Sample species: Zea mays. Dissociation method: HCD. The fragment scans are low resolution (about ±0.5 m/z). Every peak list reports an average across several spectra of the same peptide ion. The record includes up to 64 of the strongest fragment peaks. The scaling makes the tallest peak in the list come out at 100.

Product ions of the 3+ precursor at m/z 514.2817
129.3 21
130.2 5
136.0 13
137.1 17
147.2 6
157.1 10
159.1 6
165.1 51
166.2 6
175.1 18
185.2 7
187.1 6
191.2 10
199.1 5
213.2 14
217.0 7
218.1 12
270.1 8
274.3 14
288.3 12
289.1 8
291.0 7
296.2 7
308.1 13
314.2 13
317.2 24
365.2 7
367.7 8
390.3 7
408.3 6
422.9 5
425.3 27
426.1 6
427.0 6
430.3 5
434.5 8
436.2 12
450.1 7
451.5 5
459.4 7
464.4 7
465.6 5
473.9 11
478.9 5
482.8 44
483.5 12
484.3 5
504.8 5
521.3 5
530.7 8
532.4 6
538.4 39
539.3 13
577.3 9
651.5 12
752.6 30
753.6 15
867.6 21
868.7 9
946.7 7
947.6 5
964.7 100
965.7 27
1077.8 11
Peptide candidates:
#1 FC[Carbamidomethyl]GVLPDTLLHLR (secure)
Theoretical neutral mass: 1539.8232 Da
Share of listed intensity explained: 52%
Bonds covered: 11 of 12
Interpreted peaks: y1 (175.1), y3++ (213.2), y2 (288.3), b2 (308.1), b3 (365.2), y3-NH3 (408.3), y3 (425.3), y7++ (434.5), b4 (464.4), y8-H2O++ (473.9), y8++ (482.8), y4 (538.4), b5 (577.3), y5 (651.5), y6 (752.6), y6 iso1 (753.6), y7 (867.6), y7 iso1 (868.7), y8 (964.7), y8 iso1 (965.7), y9 (1077.8)